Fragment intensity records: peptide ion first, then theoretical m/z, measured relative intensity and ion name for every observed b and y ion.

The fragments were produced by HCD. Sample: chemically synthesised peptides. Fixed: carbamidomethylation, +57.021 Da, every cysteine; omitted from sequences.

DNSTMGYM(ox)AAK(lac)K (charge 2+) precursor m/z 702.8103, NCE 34
m=856.42 h=1000 = y7
m=230.08 h=737 = b2
m=347.23 h=647 = y2
m=987.46 h=494 = y8
m=418.27 h=324 = y3
m=489.30 h=308 = y4
m=636.34 h=260 = y5
m=147.11 h=217 = y1
m=1088.51 h=195 = y9
m=799.40 h=190 = y6
m=1175.54 h=151 = y10
m=317.11 h=137 = b3
m=494.24 h=71 = y8++
m=418.16 h=36 = b4
m=400.20 h=19 = y6++
m=428.72 h=18 = y7++

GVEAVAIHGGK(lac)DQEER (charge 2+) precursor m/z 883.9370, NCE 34
m=1127.51 h=1000 = y9
m=990.45 h=777 = y8
m=1311.63 h=563 = y11
m=564.26 h=400 = y9++
m=357.18 h=353 = b4
m=561.26 h=306 = y4
m=1240.59 h=268 = y10
m=527.28 h=264 = b6
m=286.14 h=217 = b3
m=157.10 h=177 = b2
m=175.12 h=153 = y1
m=933.43 h=138 = y7
m=456.25 h=116 = b5
m=741.37 h=111 = y13++
m=1410.70 h=99 = y12
m=304.16 h=96 = y2
m=656.32 h=85 = y11++
m=777.43 h=80 = b8
m=805.89 h=68 = y14++
m=1481.73 h=58 = y13
m=620.80 h=55 = y10++
m=676.29 h=53 = y5
m=640.37 h=47 = b7
m=834.45 h=44 = b9
m=1206.61 h=42 = b12
m=876.41 h=35 = y6
m=705.85 h=35 = y12++
m=1463.71 h=32 = b14

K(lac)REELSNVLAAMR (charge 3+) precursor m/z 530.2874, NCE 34
m=561.32 h=1000 = y5
m=448.23 h=929 = y4
m=929.47 h=755 = b7
m=615.31 h=343 = b4
m=175.12 h=250 = y1
m=377.20 h=242 = y3
m=728.39 h=220 = b5
m=1028.54 h=191 = b8
m=815.43 h=181 = b6
m=660.39 h=155 = y6
m=774.43 h=89 = y7
m=514.77 h=68 = b8++
m=308.16 h=49 = b4++
m=364.70 h=48 = b5++
m=306.16 h=47 = y2
m=861.46 h=46 = y8
m=408.22 h=43 = b6++
m=486.27 h=23 = b3
m=357.22 h=21 = b2
m=281.16 h=13 = y5++

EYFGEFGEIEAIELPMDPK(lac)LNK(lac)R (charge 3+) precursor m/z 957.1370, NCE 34
m=899.53 h=1000 = y6
m=1242.65 h=640 = y9
m=1014.56 h=150 = y7
m=450.27 h=147 = y6++
m=621.83 h=117 = y9++
m=959.38 h=95 = b8
m=489.28 h=80 = y3
m=1145.60 h=75 = y8
m=1272.54 h=72 = b11
m=602.36 h=71 = y4
m=1072.46 h=57 = b9
m=1355.74 h=56 = y10
m=293.11 h=52 = b2
m=1484.78 h=49 = y11
m=175.12 h=44 = y1
m=802.48 h=43 = y5
m=1201.50 h=42 = b10
m=626.25 h=38 = b5
m=375.24 h=33 = y2
m=773.31 h=26 = b6
m=830.34 h=22 = b7
m=678.37 h=19 = y10++
m=497.20 h=16 = b4
m=507.78 h=15 = y7++
m=440.18 h=12 = b3
m=1385.63 h=10 = b12
m=401.74 h=8 = y5++
m=1514.67 h=6 = b13

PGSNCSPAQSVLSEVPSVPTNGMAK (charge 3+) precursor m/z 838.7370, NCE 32
m=147.11 h=1000 = y1
m=603.22 h=881 = b6
m=406.21 h=825 = y4
m=1085.47 h=735 = b11
m=1198.55 h=710 = b12
m=516.19 h=660 = b5
m=986.40 h=499 = b10
m=356.16 h=481 = b4
m=904.46 h=464 = y9
m=899.37 h=425 = b9
m=808.42 h=349 = y16++
m=242.11 h=253 = b3
m=907.97 h=252 = y18++
m=1001.51 h=234 = y10
m=218.15 h=230 = y2
m=817.42 h=191 = y8
m=1180.56 h=166 = y23++
m=956.50 h=134 = y19++
m=700.27 h=131 = b7
m=501.26 h=116 = y10++
m=715.37 h=115 = y14++
m=1229.62 h=107 = y12
m=771.31 h=76 = b8
m=349.19 h=47 = y3
m=872.45 h=43 = y17++
m=1285.58 h=36 = b13
m=1513.70 h=34 = b15
m=1414.63 h=31 = b14

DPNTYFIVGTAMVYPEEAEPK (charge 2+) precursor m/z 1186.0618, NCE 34
m=799.38 h=1000 = y7
m=244.17 h=661 = y2
m=428.18 h=518 = b4
m=962.45 h=493 = y8
m=738.31 h=454 = b6
m=1520.73 h=350 = y14
m=591.24 h=273 = b5
m=147.11 h=264 = y1
m=851.39 h=208 = b7